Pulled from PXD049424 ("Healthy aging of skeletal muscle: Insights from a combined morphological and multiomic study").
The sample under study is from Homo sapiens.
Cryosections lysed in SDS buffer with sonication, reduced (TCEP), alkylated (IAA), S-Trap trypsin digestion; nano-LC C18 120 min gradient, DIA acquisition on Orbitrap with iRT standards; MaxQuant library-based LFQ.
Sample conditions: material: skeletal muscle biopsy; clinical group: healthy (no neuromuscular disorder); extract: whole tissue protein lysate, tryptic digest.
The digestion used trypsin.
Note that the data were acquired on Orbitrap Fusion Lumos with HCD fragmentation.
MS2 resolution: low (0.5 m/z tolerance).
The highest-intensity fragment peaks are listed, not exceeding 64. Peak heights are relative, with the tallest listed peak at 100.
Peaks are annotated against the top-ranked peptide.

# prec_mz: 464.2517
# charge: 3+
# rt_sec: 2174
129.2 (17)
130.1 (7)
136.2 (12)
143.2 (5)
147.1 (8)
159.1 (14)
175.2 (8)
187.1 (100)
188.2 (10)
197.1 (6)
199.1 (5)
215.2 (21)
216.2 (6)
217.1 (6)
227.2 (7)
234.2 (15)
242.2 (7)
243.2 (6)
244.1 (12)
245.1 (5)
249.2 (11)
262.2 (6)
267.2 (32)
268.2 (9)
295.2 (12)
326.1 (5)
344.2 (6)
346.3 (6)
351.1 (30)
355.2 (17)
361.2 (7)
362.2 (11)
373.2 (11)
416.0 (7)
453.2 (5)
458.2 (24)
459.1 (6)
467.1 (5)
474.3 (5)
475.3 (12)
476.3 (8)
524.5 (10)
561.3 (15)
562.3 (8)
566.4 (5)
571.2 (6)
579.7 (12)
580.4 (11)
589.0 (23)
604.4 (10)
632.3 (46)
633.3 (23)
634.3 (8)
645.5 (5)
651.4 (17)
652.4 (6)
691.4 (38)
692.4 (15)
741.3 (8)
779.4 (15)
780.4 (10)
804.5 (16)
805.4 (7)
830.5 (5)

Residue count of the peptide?
Length: 12 residues.

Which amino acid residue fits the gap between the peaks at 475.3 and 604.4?
Observed difference: 129.1. Matching residue: glutamate (E). Residue mass: 129.0.

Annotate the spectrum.
147.1: y1 +K; 234.2: y2 +S; 362.2: y3 +K; 475.3: y4 +L; 604.4: y5 +E; 691.4: y6 +S; 346.3: y6^2; 804.5: y7 +L; 524.5: y9^2 +DQ; 589.0: y10^2 +E; 645.5: y11^2 +L; 215.2: b2 +TL; 129.2: y1-H2O; 217.1: y2-NH3; 197.1: b2-H2O; 326.1: b3-H2O; 187.1: a2; 579.7: b10^2 or y10-H2O^2; 692.4: y6 iso1; 805.4: y7 iso1

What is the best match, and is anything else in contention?
  TLEDQLSELKSK [0.99]